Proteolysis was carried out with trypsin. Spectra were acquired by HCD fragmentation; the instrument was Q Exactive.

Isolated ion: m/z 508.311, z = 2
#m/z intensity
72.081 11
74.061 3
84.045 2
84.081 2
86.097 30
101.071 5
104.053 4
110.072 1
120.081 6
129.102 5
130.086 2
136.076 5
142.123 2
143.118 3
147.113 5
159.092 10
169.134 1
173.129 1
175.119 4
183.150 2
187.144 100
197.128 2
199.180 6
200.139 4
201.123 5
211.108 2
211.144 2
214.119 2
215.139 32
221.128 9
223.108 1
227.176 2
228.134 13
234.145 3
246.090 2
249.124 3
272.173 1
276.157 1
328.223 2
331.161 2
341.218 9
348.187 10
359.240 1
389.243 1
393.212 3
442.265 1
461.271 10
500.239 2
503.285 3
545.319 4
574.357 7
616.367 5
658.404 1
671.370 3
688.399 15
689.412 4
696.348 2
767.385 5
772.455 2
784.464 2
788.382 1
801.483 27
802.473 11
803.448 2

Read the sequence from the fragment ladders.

Precursor record: m/z 508.311 | charge 2+ | neutral mass 1014.607 Da.

Starting from water plus a proton (19.018), the y series reads from the C-terminus:
y1 147.113: +128.095 = K
y2 234.145: +87.032 = S
y3 348.187: +114.042 = N
y4 461.271: +113.084 = L/I
y5 574.357: +113.086 = L/I
y6 688.399: +114.042 = N
y7 801.483: +113.084 = L/I
Beyond the last y ion, up to the whole peptide (MH+): 214.13 = a gap that may be L/I + T (this step gives no order)

b series, read from the N-terminus, starting from a proton (1.007):
b2 215.139: +214.132 = a gap that may be L/I + T (this step gives no order)
b3 328.223: +113.084 = L/I
b4 442.265: +114.042 = N

These steps get as far as {214.132}LNLLNSK, leaving the gaps open. Read L as L or I.

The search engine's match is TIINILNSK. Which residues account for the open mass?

The gap of 214.132 is TI, calculated 214.132.
Whole peptide: calculated 1014.607 Da, measured 1014.607.

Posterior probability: 99%
Fragment annotation: 187.14 a2 | 215.14 b2 | 86.10 imm(L/I) | 801.48 y7 | 688.40 y6 | 228.13 int. IN | 348.19 y3 | 461.27 y4 | 341.22 int. IIN | 574.36 y5 | 199.18 int. II-CO | 147.11 y1 | 129.10 y1-H2O | 200.14 int. IN-CO | 234.15 y2 | 671.37 y6-NH3 | 74.06 a1 | 197.13 b2-H2O | 331.16 y3-NH3 | 84.08 imm(K-NH3) | 328.22 b3 | 227.18 int. II | 130.09 y1-NH3 | 442.27 b4